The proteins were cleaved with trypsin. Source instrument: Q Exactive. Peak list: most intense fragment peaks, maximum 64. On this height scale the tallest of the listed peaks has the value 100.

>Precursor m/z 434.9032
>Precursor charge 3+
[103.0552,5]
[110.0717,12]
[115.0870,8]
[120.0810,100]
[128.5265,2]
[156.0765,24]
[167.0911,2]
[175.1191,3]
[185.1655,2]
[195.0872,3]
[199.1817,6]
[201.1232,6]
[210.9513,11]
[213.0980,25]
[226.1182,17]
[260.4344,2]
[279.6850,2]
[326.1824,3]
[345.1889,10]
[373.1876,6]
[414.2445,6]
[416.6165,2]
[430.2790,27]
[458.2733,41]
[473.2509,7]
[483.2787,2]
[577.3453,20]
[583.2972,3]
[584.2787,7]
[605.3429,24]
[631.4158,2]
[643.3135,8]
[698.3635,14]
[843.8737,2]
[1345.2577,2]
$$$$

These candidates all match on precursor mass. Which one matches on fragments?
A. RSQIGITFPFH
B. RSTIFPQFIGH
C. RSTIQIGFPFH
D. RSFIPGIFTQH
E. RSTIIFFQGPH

It is B, RSTIFPQFIGH. b and y ions with a match: 1 for A, 8 for B, 3 for C, 1 for D and 3 for E.

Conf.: 99%
Fragment matches:
- immonium H, 110.07
- immonium F, 120.08
- y1, 156.08
- y2-H2O, 195.09
- y2, 213.10
- internal-PQ, 226.12
- y3, 326.18
- b3, 345.19
- internal-FPQ, 373.19
- a4, 430.28
- b4, 458.27
- y4, 473.25
- a5, 577.35
- y5-NH3, 584.28
- b5, 605.34
- y6, 698.36